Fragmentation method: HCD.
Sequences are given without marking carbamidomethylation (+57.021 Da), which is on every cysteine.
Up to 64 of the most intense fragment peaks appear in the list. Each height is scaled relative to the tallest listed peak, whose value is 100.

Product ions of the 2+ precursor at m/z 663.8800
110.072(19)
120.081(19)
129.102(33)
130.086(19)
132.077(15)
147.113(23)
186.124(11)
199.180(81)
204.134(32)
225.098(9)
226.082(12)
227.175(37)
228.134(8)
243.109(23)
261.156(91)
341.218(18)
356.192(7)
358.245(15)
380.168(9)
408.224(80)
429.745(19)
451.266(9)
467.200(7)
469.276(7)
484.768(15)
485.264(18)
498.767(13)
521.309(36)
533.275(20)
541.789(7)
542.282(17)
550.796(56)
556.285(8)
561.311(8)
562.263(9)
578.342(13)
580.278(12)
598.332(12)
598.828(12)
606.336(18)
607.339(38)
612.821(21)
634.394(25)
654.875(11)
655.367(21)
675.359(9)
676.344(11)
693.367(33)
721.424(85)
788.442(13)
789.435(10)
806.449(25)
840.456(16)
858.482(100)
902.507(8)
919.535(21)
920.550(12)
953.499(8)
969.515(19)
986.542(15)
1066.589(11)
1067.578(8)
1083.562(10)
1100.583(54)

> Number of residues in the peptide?
12 residues in total.

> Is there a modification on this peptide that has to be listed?
No, there is none to report.

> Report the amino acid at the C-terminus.
Lysine (K).

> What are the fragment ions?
{"147.113": "y1", "204.134": "y2", "261.156": "y3", "408.224": "y4", "521.309": "y5", "634.394": "y6", "721.424": "y7", "858.482": "y8", "429.745": "y8²⁺", "986.542": "y9", "1100.583": "y10", "550.796": "y10²⁺", "607.339": "y11²⁺", "227.175": "b2", "341.218": "b3", "469.276": "b4", "606.336": "b5", "693.367": "b6", "806.449": "b7", "919.535": "b8", "129.102": "y1-H2O", "130.086": "y1-NH3", "186.124": "y2-H2O", "969.515": "y9-NH3", "484.768": "y9-H2O²⁺", "485.264": "y9-NH3²⁺", "1083.562": "y10-NH3", "541.789": "y10-H2O²⁺", "542.282": "y10-NH3²⁺", "598.332": "y11-H2O²⁺", "598.828": "y11-NH3²⁺", "451.266": "b4-H2O", "675.359": "b6-H2O", "676.344": "b6-NH3", "788.442": "b7-H2O", "902.507": "b8-NH3", "199.180": "a2", "578.342": "a5", "654.875": "precursor-H2O²⁺", "655.367": "precursor-NH3²⁺", "225.098": "internal HS", "228.134": "internal LN", "243.109": "internal NQ", "356.192": "internal LNQ", "380.168": "internal NQH", "467.200": "internal NQHS", "110.072": "imm(H)", "120.081": "imm(F)"}

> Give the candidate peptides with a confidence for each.
LLNQHSLLFGGK, probability 0.99

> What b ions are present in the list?
b2, b3, b4, b5, b6, b7 and b8.

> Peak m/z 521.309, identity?
mz=521.309; ion=y5; description=the last 5 residues (LFGGK), charge 1+